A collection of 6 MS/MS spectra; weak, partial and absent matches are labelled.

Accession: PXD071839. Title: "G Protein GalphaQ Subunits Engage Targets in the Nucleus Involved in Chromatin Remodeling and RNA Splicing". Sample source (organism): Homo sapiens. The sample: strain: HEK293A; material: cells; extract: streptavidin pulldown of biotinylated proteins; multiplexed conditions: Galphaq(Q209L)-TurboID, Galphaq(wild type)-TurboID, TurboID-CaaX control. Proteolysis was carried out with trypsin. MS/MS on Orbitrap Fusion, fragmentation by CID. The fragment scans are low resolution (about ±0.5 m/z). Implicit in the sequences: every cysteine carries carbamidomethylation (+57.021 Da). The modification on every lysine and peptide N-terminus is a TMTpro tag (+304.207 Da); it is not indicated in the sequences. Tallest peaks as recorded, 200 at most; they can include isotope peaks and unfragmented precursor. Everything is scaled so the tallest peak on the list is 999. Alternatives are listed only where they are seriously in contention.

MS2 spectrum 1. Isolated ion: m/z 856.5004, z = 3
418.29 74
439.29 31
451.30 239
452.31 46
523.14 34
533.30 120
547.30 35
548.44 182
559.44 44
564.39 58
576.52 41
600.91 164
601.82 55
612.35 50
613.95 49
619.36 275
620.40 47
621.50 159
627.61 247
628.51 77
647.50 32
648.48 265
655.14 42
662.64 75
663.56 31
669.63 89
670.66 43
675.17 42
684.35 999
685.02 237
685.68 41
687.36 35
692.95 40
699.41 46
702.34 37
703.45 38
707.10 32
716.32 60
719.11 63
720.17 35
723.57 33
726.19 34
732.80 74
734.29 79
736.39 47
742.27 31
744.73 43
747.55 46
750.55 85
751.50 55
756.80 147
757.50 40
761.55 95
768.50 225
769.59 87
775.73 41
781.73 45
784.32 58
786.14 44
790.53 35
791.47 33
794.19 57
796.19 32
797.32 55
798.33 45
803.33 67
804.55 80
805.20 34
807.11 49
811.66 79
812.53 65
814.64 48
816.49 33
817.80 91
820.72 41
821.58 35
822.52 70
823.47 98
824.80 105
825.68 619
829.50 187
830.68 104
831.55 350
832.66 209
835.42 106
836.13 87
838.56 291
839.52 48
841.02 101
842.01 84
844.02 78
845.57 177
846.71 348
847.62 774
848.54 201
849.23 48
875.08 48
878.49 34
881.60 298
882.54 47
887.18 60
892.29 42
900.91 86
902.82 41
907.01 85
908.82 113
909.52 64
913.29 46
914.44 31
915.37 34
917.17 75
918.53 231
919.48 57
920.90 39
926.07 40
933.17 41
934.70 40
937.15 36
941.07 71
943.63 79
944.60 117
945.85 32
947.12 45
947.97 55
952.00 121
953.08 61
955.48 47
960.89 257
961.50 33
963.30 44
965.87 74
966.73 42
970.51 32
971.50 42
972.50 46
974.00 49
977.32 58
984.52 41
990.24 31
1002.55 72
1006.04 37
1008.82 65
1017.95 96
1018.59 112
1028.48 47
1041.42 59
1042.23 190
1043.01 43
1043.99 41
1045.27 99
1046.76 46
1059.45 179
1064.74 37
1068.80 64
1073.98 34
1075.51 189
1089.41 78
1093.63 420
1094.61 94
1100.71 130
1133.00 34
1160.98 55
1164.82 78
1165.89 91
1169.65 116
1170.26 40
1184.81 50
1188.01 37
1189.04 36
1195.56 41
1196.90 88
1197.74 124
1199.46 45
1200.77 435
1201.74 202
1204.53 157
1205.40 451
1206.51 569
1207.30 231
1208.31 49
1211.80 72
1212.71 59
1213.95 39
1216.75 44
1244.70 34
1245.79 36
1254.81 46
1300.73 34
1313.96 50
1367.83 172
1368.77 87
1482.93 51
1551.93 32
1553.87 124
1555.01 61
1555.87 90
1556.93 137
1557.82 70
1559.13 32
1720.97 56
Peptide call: LDDSSKLPGQAPEGLK
Chance of being right: 99%
Intensity explained: 31%
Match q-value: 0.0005
From protein: Zinc finger protein 609 (ZNF609, O15014)
Neutral mass: 2566.479 Da
Assignments: 418.29 b1; 451.30 y1; 452.31 y1 M+1; 533.30 b2; 564.39 y2; 600.91 y9 2+; 621.50 y3; 648.48 b3; 684.35 b7 2+; 750.55 y4; 761.55 b9 2+; 804.55 b5-H2O; 822.52 b5; 825.68 b10 2+; 829.50 y5-H2O; 830.68 y5-H2O M+1; 847.62 y5; 848.54 y5 M+1; 918.53 y6; 919.48 y6 M+1; 960.89 y13 2+; 1018.59 y14 2+; 1046.76 y7; 1059.45 b15 2+; 1200.77 y9; 1201.74 y9 M+1; 1254.81 b6; 1367.83 b7; 1368.77 b7 M+1; 1720.97 b11

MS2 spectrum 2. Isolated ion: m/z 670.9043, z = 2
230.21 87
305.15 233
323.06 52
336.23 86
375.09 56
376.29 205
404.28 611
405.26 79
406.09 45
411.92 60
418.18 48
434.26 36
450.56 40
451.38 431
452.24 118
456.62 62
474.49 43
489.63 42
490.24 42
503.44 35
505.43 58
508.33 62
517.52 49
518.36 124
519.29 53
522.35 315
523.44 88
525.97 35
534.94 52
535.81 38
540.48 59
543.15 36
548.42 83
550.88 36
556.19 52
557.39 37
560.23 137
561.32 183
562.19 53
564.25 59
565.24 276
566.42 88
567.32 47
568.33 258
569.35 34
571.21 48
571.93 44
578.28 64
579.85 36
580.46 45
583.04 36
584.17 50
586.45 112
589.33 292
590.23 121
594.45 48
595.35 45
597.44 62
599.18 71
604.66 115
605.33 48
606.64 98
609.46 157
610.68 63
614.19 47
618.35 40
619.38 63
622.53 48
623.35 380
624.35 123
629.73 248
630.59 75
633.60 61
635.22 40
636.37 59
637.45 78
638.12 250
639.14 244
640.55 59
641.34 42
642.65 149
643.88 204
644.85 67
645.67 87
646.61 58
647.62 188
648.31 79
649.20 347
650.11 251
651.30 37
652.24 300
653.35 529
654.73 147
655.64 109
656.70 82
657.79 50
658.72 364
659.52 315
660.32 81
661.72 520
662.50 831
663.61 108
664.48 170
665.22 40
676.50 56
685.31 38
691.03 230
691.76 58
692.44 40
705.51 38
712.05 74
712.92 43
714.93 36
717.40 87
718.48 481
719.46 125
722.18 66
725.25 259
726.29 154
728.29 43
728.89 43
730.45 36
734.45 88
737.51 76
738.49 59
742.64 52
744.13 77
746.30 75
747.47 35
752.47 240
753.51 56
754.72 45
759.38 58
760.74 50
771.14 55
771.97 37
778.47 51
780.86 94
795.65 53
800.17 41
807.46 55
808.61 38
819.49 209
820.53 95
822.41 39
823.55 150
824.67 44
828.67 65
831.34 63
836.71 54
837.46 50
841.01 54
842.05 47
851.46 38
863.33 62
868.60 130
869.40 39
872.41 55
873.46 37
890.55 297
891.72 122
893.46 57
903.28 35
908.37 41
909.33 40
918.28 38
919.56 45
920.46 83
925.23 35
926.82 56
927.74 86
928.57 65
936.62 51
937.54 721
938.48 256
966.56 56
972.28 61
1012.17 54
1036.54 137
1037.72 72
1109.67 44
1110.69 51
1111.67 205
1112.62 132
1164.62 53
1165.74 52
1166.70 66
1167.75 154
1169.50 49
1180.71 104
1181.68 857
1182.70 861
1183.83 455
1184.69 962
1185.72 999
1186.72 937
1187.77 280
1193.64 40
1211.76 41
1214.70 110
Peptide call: VNAETAK
Chance of being right: 99%
Intensity explained: 25%
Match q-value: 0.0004
From protein: Rho GTPase-activating protein 21 (ARHGAP21, Q5T5U3)
Neutral mass: 1339.794 Da
Assignments: 376.29 a1; 404.28 b1; 405.26 b1 M+1; 434.26 y1-NH3; 451.38 y1; 452.24 y1 M+1; 518.36 b2; 519.29 b2 M+1; 522.35 y2; 523.44 y2 M+1; 561.32 a3; 589.33 b3; 590.23 b3 M+1; 623.35 y3; 624.35 y3 M+1; 661.72 precursor-H2O 2+; 718.48 b4; 719.46 b4 M+1; 734.45 y4-H2O; 752.47 y4; 753.51 y4 M+1; 819.49 b5; 820.53 b5 M+1; 823.55 y5; 824.67 y5 M+1; 890.55 b6; 891.72 b6 M+1; 919.56 y6-H2O; 920.46 y6-NH3; 937.54 y6; 938.48 y6 M+1

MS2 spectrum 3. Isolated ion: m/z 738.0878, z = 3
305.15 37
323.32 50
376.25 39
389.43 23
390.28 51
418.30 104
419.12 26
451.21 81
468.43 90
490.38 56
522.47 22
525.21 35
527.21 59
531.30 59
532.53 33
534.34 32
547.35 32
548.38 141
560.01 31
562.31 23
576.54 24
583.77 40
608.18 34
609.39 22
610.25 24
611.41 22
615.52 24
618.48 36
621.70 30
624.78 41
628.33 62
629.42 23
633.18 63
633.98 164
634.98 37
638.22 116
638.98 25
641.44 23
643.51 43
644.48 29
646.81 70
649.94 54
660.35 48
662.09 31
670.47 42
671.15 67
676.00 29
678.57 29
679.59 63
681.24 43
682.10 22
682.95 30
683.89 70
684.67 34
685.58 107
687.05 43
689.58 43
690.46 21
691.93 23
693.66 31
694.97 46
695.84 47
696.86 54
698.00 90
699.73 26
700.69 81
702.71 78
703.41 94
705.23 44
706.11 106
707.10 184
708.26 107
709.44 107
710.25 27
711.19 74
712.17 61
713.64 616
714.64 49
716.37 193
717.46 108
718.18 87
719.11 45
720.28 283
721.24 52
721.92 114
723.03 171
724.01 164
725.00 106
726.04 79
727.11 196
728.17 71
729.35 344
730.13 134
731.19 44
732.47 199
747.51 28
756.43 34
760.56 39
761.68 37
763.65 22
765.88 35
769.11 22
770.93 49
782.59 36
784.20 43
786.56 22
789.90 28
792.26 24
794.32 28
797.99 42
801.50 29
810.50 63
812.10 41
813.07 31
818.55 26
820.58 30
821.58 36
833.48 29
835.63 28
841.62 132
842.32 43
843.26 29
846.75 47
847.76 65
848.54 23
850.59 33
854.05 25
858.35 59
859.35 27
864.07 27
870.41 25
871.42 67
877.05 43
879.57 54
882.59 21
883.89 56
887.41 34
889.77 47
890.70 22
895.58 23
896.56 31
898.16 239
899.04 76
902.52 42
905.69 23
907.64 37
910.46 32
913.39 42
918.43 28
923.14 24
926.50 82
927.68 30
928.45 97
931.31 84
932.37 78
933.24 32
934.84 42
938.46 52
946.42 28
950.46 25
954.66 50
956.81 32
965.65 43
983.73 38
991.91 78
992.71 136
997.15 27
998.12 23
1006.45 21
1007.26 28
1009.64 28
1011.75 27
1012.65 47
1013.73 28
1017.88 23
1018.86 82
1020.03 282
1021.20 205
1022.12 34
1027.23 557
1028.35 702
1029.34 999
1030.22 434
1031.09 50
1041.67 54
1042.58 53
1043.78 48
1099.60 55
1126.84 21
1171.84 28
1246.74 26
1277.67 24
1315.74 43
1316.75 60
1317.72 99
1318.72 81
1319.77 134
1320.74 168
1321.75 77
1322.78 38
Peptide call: ILSNNNTSENTLKR
Chance of being right: 90%
Intensity explained: 9%
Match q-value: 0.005
From protein: Transient receptor potential cation channel subfamily M member 7 (TRPM7, Q96QT4)
Neutral mass: 2211.242 Da
Assignments: 418.30 b1; 419.12 b1 M+1; 468.43 y5 2+; 703.41 y3-NH3; 720.28 y3; 721.24 y3 M+1; 821.58 y4; 841.62 y12 2+; 898.16 y13 2+; 1020.03 b13 2+; 1277.67 b9

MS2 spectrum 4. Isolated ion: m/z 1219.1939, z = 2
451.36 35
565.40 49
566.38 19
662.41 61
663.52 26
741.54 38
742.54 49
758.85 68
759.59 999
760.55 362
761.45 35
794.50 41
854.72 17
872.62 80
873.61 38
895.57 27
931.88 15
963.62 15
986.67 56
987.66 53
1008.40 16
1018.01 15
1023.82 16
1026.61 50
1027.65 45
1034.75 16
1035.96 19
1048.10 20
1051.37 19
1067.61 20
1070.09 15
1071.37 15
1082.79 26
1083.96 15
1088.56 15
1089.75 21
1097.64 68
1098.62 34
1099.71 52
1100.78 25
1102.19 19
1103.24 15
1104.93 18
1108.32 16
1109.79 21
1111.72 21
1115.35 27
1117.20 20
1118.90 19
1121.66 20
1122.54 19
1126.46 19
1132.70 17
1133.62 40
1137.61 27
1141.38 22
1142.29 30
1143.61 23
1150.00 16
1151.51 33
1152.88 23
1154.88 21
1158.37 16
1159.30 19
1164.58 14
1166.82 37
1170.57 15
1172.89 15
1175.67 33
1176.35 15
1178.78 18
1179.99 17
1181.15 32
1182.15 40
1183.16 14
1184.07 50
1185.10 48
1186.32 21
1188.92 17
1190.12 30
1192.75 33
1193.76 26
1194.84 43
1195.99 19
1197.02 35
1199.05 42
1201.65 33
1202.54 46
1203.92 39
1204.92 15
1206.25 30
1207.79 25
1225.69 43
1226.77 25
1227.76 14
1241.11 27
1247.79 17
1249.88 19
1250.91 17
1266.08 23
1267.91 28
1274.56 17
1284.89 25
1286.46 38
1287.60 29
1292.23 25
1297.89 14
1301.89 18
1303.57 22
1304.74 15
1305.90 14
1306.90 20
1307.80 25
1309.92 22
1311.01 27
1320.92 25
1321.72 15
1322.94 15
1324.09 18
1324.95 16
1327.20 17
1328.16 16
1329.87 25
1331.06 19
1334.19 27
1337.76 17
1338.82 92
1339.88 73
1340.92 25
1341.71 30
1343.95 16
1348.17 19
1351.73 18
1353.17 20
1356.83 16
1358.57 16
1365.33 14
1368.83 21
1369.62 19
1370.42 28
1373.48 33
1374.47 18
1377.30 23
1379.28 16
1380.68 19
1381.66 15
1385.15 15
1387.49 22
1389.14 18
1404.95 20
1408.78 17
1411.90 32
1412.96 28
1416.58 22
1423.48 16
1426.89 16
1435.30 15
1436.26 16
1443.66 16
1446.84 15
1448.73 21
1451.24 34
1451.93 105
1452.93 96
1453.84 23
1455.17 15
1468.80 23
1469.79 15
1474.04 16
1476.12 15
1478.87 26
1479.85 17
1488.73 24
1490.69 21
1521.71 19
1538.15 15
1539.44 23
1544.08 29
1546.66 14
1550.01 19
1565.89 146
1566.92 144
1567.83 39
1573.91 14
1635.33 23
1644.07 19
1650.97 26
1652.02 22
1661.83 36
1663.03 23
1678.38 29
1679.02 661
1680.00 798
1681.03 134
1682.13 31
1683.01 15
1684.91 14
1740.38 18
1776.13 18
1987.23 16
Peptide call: FNVETMAQLLNIPPNK
Chance of being right: 99%
Intensity explained: 54%
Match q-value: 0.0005
From protein: Liprin-beta-1 (PPFIBP1, Q86W92)
Neutral mass: 2436.373 Da
Assignments: 451.36 y1; 565.40 y2; 662.41 y3; 663.52 y3 M+1; 741.54 y4-H2O; 742.54 y4-NH3; 759.59 y4; 760.55 y4 M+1; 794.50 b4; 872.62 y5; 873.61 y5 M+1; 895.57 b5; 986.67 y6; 1026.61 b6; 1082.79 y7-NH3; 1083.96 y7-NH3 M+1; 1097.64 b7; 1098.62 b7 M+1; 1099.71 y7; 1100.78 y7 M+1; 1194.84 y8-H2O; 1195.99 y8-H2O M+1; 1225.69 b8; 1226.77 b8 M+1; 1338.82 b9; 1339.88 b9 M+1; 1411.90 y10; 1412.96 y10 M+1; 1451.93 b10; 1452.93 b10 M+1; 1565.89 b11; 1566.92 b11 M+1; 1650.97 a12; 1679.02 b12; 1680.00 b12 M+1

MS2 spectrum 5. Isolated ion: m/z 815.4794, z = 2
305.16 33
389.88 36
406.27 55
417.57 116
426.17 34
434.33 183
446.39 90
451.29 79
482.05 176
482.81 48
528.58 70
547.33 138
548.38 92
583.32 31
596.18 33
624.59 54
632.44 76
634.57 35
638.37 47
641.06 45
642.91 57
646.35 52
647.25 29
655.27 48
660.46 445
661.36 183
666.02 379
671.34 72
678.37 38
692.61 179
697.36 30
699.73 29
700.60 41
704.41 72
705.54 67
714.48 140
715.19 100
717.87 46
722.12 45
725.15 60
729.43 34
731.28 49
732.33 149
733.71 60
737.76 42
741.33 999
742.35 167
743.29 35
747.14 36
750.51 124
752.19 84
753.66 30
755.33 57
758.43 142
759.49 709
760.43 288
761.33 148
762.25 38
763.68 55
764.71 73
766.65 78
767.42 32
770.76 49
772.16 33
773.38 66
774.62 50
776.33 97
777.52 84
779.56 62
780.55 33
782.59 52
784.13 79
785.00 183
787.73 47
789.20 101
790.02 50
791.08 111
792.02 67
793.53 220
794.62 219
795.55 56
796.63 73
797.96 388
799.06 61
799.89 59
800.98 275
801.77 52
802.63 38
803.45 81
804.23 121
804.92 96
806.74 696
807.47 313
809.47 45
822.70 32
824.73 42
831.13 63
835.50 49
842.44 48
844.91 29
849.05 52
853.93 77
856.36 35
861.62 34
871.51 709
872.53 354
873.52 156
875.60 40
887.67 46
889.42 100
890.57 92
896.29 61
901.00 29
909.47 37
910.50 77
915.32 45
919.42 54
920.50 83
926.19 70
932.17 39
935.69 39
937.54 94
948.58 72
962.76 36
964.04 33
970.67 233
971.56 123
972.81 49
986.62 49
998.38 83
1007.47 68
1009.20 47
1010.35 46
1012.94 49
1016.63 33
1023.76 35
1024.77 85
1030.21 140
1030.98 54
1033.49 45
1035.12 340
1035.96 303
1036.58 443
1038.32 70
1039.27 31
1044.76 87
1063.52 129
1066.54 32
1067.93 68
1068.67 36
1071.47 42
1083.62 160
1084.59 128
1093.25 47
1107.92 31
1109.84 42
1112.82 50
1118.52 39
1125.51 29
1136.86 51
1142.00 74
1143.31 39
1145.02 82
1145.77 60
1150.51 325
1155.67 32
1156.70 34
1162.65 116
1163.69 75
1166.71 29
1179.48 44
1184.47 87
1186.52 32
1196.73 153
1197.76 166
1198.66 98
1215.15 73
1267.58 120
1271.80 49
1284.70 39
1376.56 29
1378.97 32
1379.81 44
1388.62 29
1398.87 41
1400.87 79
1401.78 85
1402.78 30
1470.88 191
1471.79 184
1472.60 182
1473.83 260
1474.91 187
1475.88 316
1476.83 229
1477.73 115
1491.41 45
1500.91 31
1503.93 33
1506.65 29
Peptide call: ELLVPQAEVTAR
Chance of being right: 75%
Also possible: NQIVPDAHK - 15%
Neutral mass: 1628.944 Da
Assignments under the best match: 406.27 a1; 434.33 b1; 446.39 y4; 547.33 b2; 632.44 a3; 646.35 y6; 647.25 y6 M+1; 660.46 b3; 661.36 b3 M+1; 741.33 b4-H2O; 742.35 b4-H2O M+1; 759.49 b4; 760.43 b4 M+1; 806.74 precursor-H2O 2+; 871.51 y8; 872.53 y8 M+1; 970.67 y9; 971.56 y9 M+1; 1083.62 y10; 1084.59 y10 M+1; 1166.71 b8-H2O; 1196.73 y11

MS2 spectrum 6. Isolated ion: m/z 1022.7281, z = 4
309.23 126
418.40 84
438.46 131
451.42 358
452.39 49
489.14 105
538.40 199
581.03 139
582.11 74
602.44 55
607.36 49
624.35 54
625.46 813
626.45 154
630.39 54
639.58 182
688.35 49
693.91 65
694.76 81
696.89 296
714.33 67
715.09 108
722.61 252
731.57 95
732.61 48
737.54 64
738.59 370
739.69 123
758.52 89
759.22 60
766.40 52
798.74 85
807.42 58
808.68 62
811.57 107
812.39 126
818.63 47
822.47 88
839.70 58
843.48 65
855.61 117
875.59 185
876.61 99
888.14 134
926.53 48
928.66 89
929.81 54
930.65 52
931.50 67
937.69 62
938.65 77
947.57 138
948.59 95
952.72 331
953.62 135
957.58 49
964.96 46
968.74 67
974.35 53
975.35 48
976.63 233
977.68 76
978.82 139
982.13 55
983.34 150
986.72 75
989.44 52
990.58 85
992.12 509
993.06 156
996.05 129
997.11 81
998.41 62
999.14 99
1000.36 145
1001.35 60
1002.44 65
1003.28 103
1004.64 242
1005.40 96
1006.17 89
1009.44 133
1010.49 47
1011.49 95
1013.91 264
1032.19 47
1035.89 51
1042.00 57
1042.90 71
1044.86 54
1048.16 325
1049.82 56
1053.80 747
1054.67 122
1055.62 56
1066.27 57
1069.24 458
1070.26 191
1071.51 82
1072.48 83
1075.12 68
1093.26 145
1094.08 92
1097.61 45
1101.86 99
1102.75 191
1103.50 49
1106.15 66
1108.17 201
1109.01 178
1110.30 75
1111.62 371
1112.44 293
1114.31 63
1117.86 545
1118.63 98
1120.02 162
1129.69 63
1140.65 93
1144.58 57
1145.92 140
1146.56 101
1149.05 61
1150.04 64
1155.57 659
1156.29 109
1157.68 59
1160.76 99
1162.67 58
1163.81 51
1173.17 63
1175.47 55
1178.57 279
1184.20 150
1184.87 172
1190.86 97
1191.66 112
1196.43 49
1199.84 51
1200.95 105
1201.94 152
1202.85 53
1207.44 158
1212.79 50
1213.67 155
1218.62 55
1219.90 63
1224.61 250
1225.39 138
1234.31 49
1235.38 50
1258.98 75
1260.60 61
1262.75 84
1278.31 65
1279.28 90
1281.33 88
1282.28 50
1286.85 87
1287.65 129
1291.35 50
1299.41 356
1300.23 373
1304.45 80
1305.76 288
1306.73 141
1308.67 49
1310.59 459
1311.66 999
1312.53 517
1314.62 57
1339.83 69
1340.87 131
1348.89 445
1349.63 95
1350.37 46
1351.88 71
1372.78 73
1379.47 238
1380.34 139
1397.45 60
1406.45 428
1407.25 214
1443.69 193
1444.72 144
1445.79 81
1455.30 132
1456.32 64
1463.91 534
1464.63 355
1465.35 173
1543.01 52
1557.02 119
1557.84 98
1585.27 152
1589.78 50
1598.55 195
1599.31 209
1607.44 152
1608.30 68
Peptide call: IALESEGRPEEQMESDNCSGGDDDWTHLSSK
Chance of being right: 99%
Intensity explained: 35%
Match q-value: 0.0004
From protein: Sequestosome-1 (SQSTM1, Q13501)
Neutral mass: 4086.883 Da
Assignments: 418.40 b1; 451.42 y1; 452.39 y1 M+1; 538.40 y2; 581.03 b8 2+; 602.44 b3; 625.46 y3; 626.45 y3 M+1; 639.58 y8 2+; 731.57 b4; 732.61 b4 M+1; 738.59 y4; 739.69 y4 M+1; 758.52 b11 2+; 818.63 b5; 822.47 b12 2+; 875.59 y5; 876.61 y5 M+1; 888.14 b13 2+; 947.57 b6; 948.59 b6 M+1; 952.72 b14 2+; 976.63 y6; 977.68 y6 M+1; 992.12 y15 2+; 996.05 b15 2+; 1004.64 b7; 1048.16 y25 3+; 1053.80 b16 2+; 1093.26 y17 2+; 1117.86 b27 3+; 1155.57 b28 3+; 1160.76 b8; 1162.67 y7; 1163.81 y7 M+1; 1190.86 b18 2+; 1234.31 b19 2+; 1262.75 b20 2+; 1348.89 b22 2+; 1406.45 b23 2+; 1463.91 b24 2+; 1464.63 y23 2+; 1557.02 b25 2+; 1607.44 b26 2+